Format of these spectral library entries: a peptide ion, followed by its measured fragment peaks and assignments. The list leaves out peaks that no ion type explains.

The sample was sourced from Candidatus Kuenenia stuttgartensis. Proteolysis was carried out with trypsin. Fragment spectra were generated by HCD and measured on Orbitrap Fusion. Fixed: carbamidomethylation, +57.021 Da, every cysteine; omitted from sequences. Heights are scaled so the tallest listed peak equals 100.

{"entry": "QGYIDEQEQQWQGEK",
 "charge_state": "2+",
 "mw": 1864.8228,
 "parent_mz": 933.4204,
 "productMz": [1517.693,1404.609,1387.589,1289.581,1271.570,1201.521,1160.539,1143.513,1032.480,946.382,924.418,903.436,886.410,775.378,758.351,688.297,647.318,560.237,559.255,461.238,445.211,444.227,444.211,443.228,373.137,349.152,333.179,332.126,331.142,186.088,168.078,147.114,136.076,129.103],
 "h": [26,100,22,44,13,12,39,23,63,12,80,34,16,32,18,14,70,23,25,44,24,13,19,13,10,96,67,21,12,24,10,15,43,13],
 "assignment": ["y12","y11","b11-H2O","y10","y10-H2O","b10-H2O","y9","y9-NH3","y8","b8-NH3","prec-H2O²⁺","y7","y7-NH3","y6","y6-NH3","b6-H2O","y5","b5-NH3","b5-H2O","y4","b4-NH3","b4-H2O","y4-NH3","y4-H2O","internal-DEQ","b3","y3","b3-NH3","b3-H2O","b2","b2-H2O","y1","imm(Y)","y1-H2O"]}
Assignment confidence: 0.99

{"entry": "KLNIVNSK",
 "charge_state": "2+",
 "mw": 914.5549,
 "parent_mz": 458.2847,
 "productMz": [787.471,769.461,674.386,657.359,656.377,568.385,560.343,469.315,452.289,449.773,447.258,441.320,430.232,356.230,348.189,341.220,339.204,331.163,330.179,327.204,242.188,234.146,225.161,224.177,216.135,147.114,130.087,129.103],
 "h": [45,5,57,9,6,7,16,7,5,17,33,7,7,4,39,15,8,10,5,14,6,20,5,8,7,15,10,100],
 "assignment": ["y7","b7","y6","y6-NH3","y6-H2O","b5","y5","b4","b4-NH3","prec-NH3²⁺","y4","a4","y4-NH3","b3","y3","internal-LNI","b3-NH3","y3-NH3","y3-H2O","internal-NIV","b2","y2","b2-NH3","b2-H2O","y2-H2O","y1","y1-NH3","y1-H2O"]}
Assignment confidence: 0.99

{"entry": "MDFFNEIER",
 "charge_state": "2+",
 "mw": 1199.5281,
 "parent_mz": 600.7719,
 "productMz": [1069.500,1052.477,1051.490,954.473,937.445,807.404,790.377,789.392,660.335,643.308,642.323,546.291,538.233,528.280,417.248,409.189,400.221,394.145,391.163,376.134,366.150,357.179,304.163,295.146,287.136,267.151,263.104,262.120,247.076,244.094,243.135,235.109,219.081,175.120,120.082],
 "h": [71,3,2,85,3,100,6,2,95,10,2,21,2,4,23,2,2,20,4,2,2,5,12,5,3,18,4,3,63,5,3,7,22,21,59],
 "assignment": ["y8","y8-NH3","y8-H2O","y7","y7-NH3","y6","y6-NH3","y6-H2O","y5","y5-NH3","y5-H2O","y4","internal-FFNE","y4-H2O","y3","internal-FFN","y3-NH3","b3","internal-FNE","b3-H2O","a3","internal-NEI","y2","internal-FF","y2-NH3","internal-FF-CO","internal-DF","internal-FN","b2","internal-NE","internal-EI","internal-DF-CO","a2","y1","imm(F)"]}
Assignment confidence: 0.99

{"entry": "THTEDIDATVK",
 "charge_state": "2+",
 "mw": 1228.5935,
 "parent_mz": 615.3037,
 "productMz": [1065.490,991.500,984.432,973.489,966.422,890.451,883.384,872.440,865.373,812.346,794.336,761.408,697.319,679.309,646.380,606.302,584.234,566.224,564.783,555.778,533.296,492.720,483.714,469.207,451.196,418.268,400.258,347.231,346.126,340.163,322.153,246.183,239.115,221.105,211.120,147.114,130.087,129.103],
 "h": [4,89,7,15,14,20,8,3,5,10,5,10,5,2,9,46,6,3,23,19,6,1,3,2,2,18,3,8,2,12,4,10,100,5,9,17,8,8],
 "assignment": ["b10-H2O","y9","b9","y9-H2O","b9-H2O","y8","b8","y8-H2O","b8-H2O","b7","b7-H2O","y7","b6","b6-H2O","y6","prec-H2O²⁺","b5","b5-H2O","y10²⁺","y10-H2O²⁺","y5","b9²⁺","b9-H2O²⁺","b4","b4-H2O","y4","y4-H2O","y3","internal-TED","b3","b3-H2O","y2","b2","b2-H2O","a2","y1","y1-NH3","y1-H2O"]}
Assignment confidence: 0.99

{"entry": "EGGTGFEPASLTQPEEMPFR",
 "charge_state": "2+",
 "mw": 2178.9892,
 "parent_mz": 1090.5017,
 "productMz": [1631.781,1502.737,1405.678,1334.648,1247.612,1134.530,1033.481,905.423,751.871,679.326,678.276,660.266,598.323,550.284,549.233,531.223,419.242,384.153,159.077],
 "h": [11,100,7,19,14,35,15,83,8,11,9,25,8,18,9,21,24,15,7],
 "assignment": ["y14","y13","y12","y11","y10","y9","y8","y7","y13²⁺","y5","b7","b7-H2O","internal-PASLTQ","y4","b6","b6-H2O","y3","b5-H2O","a2"]}
Assignment confidence: 0.99